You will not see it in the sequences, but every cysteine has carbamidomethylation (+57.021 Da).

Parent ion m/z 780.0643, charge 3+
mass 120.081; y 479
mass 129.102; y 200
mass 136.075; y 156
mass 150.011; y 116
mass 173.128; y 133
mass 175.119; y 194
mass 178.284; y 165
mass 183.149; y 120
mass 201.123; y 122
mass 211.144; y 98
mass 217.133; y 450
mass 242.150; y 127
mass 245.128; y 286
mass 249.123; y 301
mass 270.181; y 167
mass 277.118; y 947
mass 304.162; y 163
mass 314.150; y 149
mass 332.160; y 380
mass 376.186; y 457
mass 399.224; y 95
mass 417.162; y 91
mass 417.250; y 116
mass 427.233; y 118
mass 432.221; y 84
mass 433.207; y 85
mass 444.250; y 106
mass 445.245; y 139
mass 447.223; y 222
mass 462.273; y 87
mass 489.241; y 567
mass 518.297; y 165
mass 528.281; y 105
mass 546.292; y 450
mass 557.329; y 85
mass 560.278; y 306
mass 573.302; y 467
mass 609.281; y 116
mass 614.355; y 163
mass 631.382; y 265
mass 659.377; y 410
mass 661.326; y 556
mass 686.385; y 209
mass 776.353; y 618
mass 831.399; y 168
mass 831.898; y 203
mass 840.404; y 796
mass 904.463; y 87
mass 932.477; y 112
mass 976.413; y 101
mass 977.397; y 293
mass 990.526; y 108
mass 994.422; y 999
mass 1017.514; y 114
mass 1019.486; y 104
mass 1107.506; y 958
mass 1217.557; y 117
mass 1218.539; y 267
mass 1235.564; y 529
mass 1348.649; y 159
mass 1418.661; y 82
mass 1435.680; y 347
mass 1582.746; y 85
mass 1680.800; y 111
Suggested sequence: FEVLGIPFSLQLW[Dioxidation]DTAGQER [good, 90%]
Formula: C107H160N26O33; Error: +3.0 ppm; Matched intensity: 86%; Backbone bonds with an ion: 17 of 19; Taxon: Homo sapiens; Stretches of unproven order: F1-E2, L4-G5
Assignments: {"imm. F": 120.081, "int(SL-28)": 173.128, "y1": 175.119, "int(IP-28)": 183.149, "int(SL)": 201.123, "int(IP)": 211.144, "int(PF-28)": 217.133, "int(LQ)": 242.150, "int(PF)": 245.128, "a2": 249.123, "int(VLG)": 270.181, "b2": 277.118, "y2": 304.162, "int(LW[Dioxidation])": 332.160, "b3": 376.186, "int(EVLG)": 399.224, "y3": 432.221, "int(IPFS)": 445.245, "y4": 489.241, "a5": 518.297, "b5-18": 528.281, "b5": 546.292, "y5": 560.278, "int(LQLW[Dioxidation])": 573.302, "y10-18(2+)": 609.281, "a6": 631.382, "b6": 659.377, "y6": 661.326, "int(PFSLQL)": 686.385, "y7": 776.353, "y14-18(2+)": 831.399, "y14-17(2+)": 831.898, "y14(2+)": 840.404, "y8-18": 976.413, "y8-17": 977.397, "b9": 990.526, "y8": 994.422, "y9": 1107.506, "y10-18": 1217.557, "y10-17": 1218.539, "y10": 1235.564, "y11": 1348.649, "y12-17": 1418.661, "y12": 1435.680, "y13": 1582.746}

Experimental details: Species sampled: Homo sapiens. Recorded for this sample: strain: U2OS; material: cells; genotype: overexpression of TMEM55B-GFP; extract: GFP immunoprecipitation, gel bands. The proteins were cleaved with trypsin. MS/MS on Orbitrap Fusion Lumos, fragmentation by HCD.